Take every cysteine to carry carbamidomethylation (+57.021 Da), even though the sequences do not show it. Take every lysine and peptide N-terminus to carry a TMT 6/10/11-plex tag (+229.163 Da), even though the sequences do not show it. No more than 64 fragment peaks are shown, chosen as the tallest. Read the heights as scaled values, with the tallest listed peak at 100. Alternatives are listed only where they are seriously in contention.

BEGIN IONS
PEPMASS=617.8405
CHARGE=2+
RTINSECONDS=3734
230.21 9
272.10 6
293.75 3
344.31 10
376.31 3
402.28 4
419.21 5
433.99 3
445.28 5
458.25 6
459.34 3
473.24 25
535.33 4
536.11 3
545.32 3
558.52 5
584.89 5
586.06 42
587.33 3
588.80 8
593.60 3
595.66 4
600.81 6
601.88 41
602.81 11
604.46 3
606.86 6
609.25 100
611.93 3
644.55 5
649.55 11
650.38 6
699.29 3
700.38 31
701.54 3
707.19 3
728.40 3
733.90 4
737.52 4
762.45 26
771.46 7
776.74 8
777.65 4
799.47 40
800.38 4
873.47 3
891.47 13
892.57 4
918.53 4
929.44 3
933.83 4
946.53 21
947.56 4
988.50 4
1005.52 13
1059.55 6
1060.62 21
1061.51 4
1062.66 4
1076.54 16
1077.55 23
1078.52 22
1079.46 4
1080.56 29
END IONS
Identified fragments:
y4	535.33
y5 +N	649.55
y6 +L	762.45
y7 +E	891.47
b1 +N	344.31
b2 +E	473.24
b4 +LN	700.38
b5 +V	799.47
b6 +F	946.53
b7 +N	1060.62
y2-17	272.10
y3-17	419.21
y7-18	873.47
b6-17	929.44
a2	445.28
a5	771.46
a6	918.53
p-18^2	609.25
y5 iso1	650.38
b4 iso1	701.54
b5 iso1	800.38
y7 iso1	892.57
b6 iso1	947.56
b7 iso1	1061.51
Best candidate: NELNVFNR
Confidence in the match: confident
Molecular formula: C51[13C]4H88N15[15N]O16 | Bond coverage: 7 of 7 | Precursor neutral mass: 1233.666 Da

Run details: The sample was taken from Homo sapiens. Experimental condition: fraction: 2. Digestion was done with trypsin. Peptides were fragmented with CID and the spectra were recorded on Orbitrap Fusion Lumos. Expect fragment mass errors of up to 0.5 m/z.